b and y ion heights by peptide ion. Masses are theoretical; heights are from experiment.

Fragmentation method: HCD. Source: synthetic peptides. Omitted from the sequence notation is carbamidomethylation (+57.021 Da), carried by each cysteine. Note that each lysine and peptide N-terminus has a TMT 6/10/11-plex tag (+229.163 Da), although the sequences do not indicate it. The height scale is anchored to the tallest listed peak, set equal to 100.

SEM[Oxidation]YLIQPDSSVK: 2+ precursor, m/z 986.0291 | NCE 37
317.202;26 [b1]
376.276;100 [y1]
446.245;52 [b2]
475.344;25 [y2]
562.376;19 [y3]
593.280;14 [b3]
649.408;79 [y4]
756.344;17 [b4]
764.435;7 [y5]
861.488;87 [y6]
869.428;22 [b5]
982.512;13 [b6]
989.547;17 [y7]
1102.631;12 [y8]
1110.570;7 [b7]
1215.715;5 [y9]
1322.650;1 [b9]
1378.778;2 [y10]

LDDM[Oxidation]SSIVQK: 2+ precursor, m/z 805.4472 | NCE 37
343.254;32 [b1]
376.276;61 [y1]
458.281;60 [b2]
504.334;54 [y2]
573.308;100 [b3]
603.403;50 [y3]
716.487;16 [y4]
720.344;4 [b4]
803.519;29 [y5]
807.376;3 [b5]
890.551;22 [y6]
894.408;9 [b6]
1007.492;5 [b7]
1037.586;2 [y7]
1106.560;4 [b8]
1152.613;2 [y8]
1267.640;2 [y9]

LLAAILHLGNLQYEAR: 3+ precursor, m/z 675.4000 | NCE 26
175.119;5 [y1]
246.156;18 [y2]
343.254;2 [b1]
375.199;1 [y3]
481.323;100 [b7^2]
527.375;1 [b3]
532.280;4 [y9^2]
537.865;51 [b8^2]
538.262;4 [y4]
566.376;18 [b9^2]
598.413;11 [b4]
600.810;35 [y10^2]
623.398;12 [b10^2]
657.352;10 [y11^2]
666.321;10 [y5]
679.940;15 [b11^2]
711.497;27 [b5]
743.969;10 [b12^2]
779.405;5 [y6]
824.581;48 [b6]
841.473;3 [y15^2]
890.022;20 [b14^2]
893.448;11 [y7]
925.541;4 [b15^2]
950.469;76 [y8]
1063.553;43 [y9]
1200.612;10 [y10]

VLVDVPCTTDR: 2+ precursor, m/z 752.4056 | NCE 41
175.119;64 [y1]
290.146;4 [y2]
329.239;55 [b1]
391.194;4 [y3]
442.323;36 [b2]
492.241;5 [y4]
541.391;14 [b3]
652.272;3 [y5]
656.418;100 [b4]
749.325;23 [y6]
755.486;26 [b5]
848.393;68 [y7]
963.420;9 [y8]
1012.570;1 [b7]
1062.488;8 [y9]
1175.573;15 [y10]

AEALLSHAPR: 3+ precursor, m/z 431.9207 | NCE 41
175.119;25 [y1]
240.638;17 [y4^2]
272.172;23 [y2]
284.154;4 [y5^2]
301.207;13 [b1]
343.209;30 [y3]
430.250;82 [b2]
480.268;18 [y4]
501.287;100 [b3]
567.300;29 [y5]
614.371;38 [b4]
680.384;9 [y6]
727.455;7 [b5]
814.487;1 [b6]

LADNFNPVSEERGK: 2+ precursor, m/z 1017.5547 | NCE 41
343.254;67 [b1]
376.276;31 [y1]
414.291;27 [b2]
433.297;34 [y2]
529.318;100 [b3]
565.822;9 [y8^2]
589.398;26 [y3]
643.361;37 [b4]
718.441;26 [y4]
753.399;15 [y11^2]
790.430;20 [b5]
904.473;42 [b6]
934.516;11 [y6]
1001.525;6 [b7]
1130.637;31 [y8]
1244.680;8 [y9]
1505.791;13 [y11]

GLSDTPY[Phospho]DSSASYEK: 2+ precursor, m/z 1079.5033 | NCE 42
287.192;33 [b1]
376.276;39 [y1]
400.276;23 [b2]
487.308;20 [b3]
505.318;19 [y2]
602.335;100 [b4]
668.382;11 [y3]
703.382;21 [b5]
755.414;11 [y4]
826.451;7 [y5]
913.483;6 [y6]
1000.515;13 [y7]
1043.465;2 [b7]
1115.542;3 [y8]
1158.492;4 [b8]
1455.624;3 [y10]

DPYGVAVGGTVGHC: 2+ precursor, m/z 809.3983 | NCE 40
179.048;17 [y1]
316.107;54 [y2]
345.197;100 [b1]
373.129;38 [y3]
442.250;7 [b2]
472.197;8 [y4]
573.245;3 [y5]
605.313;14 [b3]
630.266;3 [y6]
662.335;46 [b4]
687.288;8 [y7]
761.403;47 [b5]
786.356;3 [y8]
832.440;55 [b6]
857.393;2 [y9]
931.509;17 [b7]
988.530;6 [b8]
1013.483;1 [y11]
1045.552;8 [b9]
1146.599;8 [b10]
1245.668;1 [b11]
1273.599;1 [y13]
1302.689;3 [b12]

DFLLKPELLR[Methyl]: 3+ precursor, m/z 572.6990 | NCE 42
189.135;100 [y1]
302.219;9 [y2]
321.203;1 [y5^2]
345.197;56 [b1]
415.303;21 [y3]
492.266;33 [b2]
499.832;9 [y6^2]
538.349;68 [b5^2]
544.345;3 [y4]
556.374;12 [y7^2]
586.876;2 [b6^2]
605.350;41 [b3]
612.916;10 [y8^2]
641.398;49 [y5]
651.397;71 [b7^2]
686.450;30 [y9^2]
707.939;24 [b8^2]
718.434;24 [b4]
764.481;9 [b9^2]
998.656;5 [y6]
1111.740;4 [y7]

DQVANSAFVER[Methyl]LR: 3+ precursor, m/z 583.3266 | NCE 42
175.119;54 [y1]
229.664;22 [y3^2]
288.203;12 [y2]
343.719;6 [y5^2]
345.197;37 [b1]
417.253;4 [y6^2]
452.772;3 [y7^2]
458.320;6 [y3]
473.256;100 [b2]
496.288;4 [y8^2]
553.309;4 [y9^2]
572.324;77 [b3]
587.362;3 [y4]
588.828;4 [y10^2]
638.362;5 [y11^2]
643.361;51 [b4]
686.431;6 [y5]
702.391;14 [y12^2]
757.404;22 [b5]
833.499;7 [y6]
844.436;12 [b6]
904.536;3 [y7]
915.473;13 [b7]
1062.542;6 [b8]
1161.610;5 [b9]
1176.648;3 [y10]

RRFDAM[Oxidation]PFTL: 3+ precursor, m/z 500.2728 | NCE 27
132.102;70 [y1]
233.150;70 [y2]
271.690;1 [b2^2]
402.738;45 [b4^2]
438.256;6 [b5^2]
477.271;8 [y4]
511.774;71 [b6^2]
560.300;5 [b7^2]
633.834;100 [b8^2]
684.358;60 [b9^2]
804.468;1 [b4]